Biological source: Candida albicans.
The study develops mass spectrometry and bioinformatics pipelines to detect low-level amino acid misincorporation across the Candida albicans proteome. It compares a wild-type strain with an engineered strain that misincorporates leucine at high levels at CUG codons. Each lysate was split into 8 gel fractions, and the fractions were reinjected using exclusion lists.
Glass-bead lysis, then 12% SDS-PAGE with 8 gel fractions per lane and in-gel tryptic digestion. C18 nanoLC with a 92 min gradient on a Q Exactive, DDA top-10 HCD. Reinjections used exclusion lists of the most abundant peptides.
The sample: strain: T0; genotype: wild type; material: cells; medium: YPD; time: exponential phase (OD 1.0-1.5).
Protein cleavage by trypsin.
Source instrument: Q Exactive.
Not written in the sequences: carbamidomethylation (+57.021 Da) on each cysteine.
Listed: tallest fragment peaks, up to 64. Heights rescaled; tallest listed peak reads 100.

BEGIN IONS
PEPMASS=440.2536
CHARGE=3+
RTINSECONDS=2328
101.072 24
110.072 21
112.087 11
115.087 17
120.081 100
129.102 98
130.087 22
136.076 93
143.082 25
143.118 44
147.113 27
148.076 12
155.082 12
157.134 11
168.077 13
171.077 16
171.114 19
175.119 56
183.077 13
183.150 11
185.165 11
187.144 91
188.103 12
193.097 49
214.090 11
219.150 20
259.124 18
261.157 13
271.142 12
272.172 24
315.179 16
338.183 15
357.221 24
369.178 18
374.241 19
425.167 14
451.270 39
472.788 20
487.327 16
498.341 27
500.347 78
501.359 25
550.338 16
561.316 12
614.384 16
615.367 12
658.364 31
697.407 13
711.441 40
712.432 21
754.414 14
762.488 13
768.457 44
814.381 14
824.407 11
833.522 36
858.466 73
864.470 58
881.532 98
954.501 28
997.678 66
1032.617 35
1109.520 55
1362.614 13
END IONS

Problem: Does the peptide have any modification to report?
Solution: None.

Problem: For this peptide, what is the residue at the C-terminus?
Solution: Lysine (K).

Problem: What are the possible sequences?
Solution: NTAAQAFKLLNK (confident, 99%)

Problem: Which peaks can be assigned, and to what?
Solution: 101.072 = immonium Q; 120.081 = immonium F; 129.102 = y1-H2O; 130.087 = y1-NH3; 147.113 = y1; 188.103 = a2; 261.157 = y2; 374.241 = y3; 472.788 = y8-NH3^2; 487.327 = y4; 762.488 = y6; 833.522 = y7; 1032.617 = y9

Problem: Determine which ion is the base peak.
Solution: The ion observed at m/z 120.081 is immonium F. It represents the immonium ion of phenylalanine.